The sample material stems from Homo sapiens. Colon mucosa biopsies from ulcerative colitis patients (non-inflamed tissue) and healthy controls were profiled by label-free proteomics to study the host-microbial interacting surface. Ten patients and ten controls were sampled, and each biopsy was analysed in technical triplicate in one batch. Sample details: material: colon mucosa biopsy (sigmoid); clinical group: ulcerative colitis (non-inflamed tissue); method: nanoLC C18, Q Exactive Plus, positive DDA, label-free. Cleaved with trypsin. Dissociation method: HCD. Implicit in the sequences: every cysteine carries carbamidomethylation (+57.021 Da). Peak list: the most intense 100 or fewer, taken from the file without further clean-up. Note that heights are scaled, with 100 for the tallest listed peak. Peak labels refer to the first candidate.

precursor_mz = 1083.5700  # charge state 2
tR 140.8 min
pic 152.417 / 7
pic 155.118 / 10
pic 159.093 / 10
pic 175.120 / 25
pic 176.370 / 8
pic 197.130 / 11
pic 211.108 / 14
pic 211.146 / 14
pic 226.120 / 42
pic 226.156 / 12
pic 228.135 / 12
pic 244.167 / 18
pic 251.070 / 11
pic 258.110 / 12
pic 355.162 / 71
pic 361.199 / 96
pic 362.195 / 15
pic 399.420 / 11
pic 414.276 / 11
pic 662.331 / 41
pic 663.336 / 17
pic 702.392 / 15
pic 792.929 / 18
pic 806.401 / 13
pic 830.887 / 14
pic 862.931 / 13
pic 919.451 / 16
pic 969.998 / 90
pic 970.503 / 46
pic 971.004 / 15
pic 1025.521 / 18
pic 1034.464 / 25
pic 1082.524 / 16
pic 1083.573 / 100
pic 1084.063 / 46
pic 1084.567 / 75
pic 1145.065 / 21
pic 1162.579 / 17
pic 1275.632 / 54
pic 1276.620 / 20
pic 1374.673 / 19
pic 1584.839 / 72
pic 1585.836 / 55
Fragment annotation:
175.120 y1 +R
361.199 y2 +W
1034.464 y8
1275.632 y10 +LK
1584.839 y13 +PLV
792.929 y13²⁺
969.998 y16²⁺ +PQE
228.135 b2 +VQ
1025.521 y17-NH3²⁺
211.108 b2-NH3
211.146 int PL
226.120 int QP
258.110 int QE
355.162 int PQE
159.093 W immonium
970.503 y16²⁺ isotope
971.004 y16²⁺ 2nd isotope
1585.836 y13 isotope
Candidates:
#1 VQPQEPLVLKDVENTDWR (highly likely, 90%)
Formula: C96H152N26O31; Calculated mass: 2165.1117 Da; Precursor error: +6.4 ppm; Cleavages seen: 6 of 17; Taxon: Homo sapiens; Neutral mass: 2165.125 Da; Order not fixed by the main ion series: V1-Q2, P3-E5, P6-V8, L9-K10, D11-D16